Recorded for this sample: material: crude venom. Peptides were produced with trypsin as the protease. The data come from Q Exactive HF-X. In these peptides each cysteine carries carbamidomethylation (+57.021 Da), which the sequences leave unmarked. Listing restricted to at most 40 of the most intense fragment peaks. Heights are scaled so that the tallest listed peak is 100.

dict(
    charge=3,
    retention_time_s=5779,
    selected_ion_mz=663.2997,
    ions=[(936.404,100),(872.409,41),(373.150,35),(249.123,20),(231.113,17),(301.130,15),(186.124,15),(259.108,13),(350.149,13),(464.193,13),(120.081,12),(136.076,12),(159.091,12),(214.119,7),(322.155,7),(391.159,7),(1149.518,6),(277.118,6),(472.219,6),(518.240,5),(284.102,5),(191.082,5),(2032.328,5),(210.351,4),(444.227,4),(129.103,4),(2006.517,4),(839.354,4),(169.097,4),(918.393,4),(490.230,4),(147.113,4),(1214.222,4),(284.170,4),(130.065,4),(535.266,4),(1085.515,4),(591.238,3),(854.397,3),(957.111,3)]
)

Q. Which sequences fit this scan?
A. EFNVYWNVPTFM[+15.9949]CHK
Confidence: high, 99%
Runners-up: none found

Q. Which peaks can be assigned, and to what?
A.
y7 936.404
y7-CH4SO 872.409
b3-H2O 373.150
a2 249.123
internal-WN 301.130
internal-NV-CO 186.124
b2-H2O 259.108
internal-YW 350.149
internal-YWN 464.193
imm(F) 120.081
imm(Y) 136.076
imm(W) 159.091
internal-NV 214.119
internal-YW-CO 322.155
b3 391.159
b2 277.118
b4-H2O 472.219
y8(2+) 518.240
y1-H2O 129.103
y6 839.354
y7-H2O 918.393
b4 490.230
y1 147.113
y2 284.170
y9-CH4SO 1085.515
y4 591.238

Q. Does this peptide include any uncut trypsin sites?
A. It has none.

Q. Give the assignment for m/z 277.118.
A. It is b2 at m/z 277.118: the first 2 residues (EF), charge 1+.

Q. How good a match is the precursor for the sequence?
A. m/z calculated: 663.2992. Resulting error: +0.8 ppm.